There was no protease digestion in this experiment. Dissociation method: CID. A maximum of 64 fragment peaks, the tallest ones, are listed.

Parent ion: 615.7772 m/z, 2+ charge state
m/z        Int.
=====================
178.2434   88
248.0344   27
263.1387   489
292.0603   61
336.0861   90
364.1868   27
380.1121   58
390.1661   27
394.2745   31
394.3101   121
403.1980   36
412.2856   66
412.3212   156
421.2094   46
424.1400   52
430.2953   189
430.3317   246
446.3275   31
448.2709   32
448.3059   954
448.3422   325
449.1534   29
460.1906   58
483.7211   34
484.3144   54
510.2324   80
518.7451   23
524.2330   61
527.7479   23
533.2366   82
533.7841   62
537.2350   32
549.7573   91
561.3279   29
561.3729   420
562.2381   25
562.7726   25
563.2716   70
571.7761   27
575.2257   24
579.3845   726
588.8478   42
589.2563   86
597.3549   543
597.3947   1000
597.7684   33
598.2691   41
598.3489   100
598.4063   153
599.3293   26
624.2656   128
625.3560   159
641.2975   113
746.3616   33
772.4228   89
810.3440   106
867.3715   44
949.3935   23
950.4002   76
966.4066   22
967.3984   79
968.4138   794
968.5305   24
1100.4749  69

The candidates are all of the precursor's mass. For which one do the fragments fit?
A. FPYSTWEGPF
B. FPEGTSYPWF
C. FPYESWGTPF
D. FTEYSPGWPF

C: FPYESWGTPF.

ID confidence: 99%
Annotation: b8 968.4138 | y2 263.1387 | b5 624.2656 | b6 810.3440 | b8-H2O 950.4002 | y4 421.2094 | b7 867.3715 | y4-H2O 403.1980 | b4 537.2350 | y3 364.1868